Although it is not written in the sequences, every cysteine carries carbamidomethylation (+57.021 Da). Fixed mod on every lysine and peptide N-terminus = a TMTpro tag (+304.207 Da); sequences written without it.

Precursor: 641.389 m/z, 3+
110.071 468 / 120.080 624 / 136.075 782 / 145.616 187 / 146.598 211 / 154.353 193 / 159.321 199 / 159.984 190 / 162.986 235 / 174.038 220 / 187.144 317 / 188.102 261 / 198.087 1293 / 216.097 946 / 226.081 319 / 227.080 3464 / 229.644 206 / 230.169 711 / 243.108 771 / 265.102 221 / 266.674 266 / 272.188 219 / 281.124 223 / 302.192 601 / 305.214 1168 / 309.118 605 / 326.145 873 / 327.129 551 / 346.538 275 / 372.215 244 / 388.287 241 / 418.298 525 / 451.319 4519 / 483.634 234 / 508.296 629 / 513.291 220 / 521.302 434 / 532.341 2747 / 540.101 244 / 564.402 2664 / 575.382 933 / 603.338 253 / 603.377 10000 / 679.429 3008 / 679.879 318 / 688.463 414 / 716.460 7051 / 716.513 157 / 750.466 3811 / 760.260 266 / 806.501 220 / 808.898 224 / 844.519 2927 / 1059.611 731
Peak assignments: 188.102 (internal-NT-CO); 198.087 (internal-NT-H2O); 216.097 (internal-NT); 243.108 (internal-QN); 305.214 (tag ion); 418.298 (b_1); 451.319 (y_1); 532.341 (b_2); 564.402 (y_2); 575.382 (a_3); 603.377 (b_3); 679.429 (y_3); 688.463 (a_4); 716.460 (b_4); 750.466 (y_4); 844.519 (b_5); 1059.611 (b_7)
Putative IDs:
1. LNAIQNTLADLK (secure, 99%)
Calculated mass: 1921.1494 Da | Intensity explained: 73% | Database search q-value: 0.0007

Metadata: Protein digestion was performed with trypsin. Source instrument: Orbitrap Exploris 480. Note that fragments of known charge are reported as if singly charged.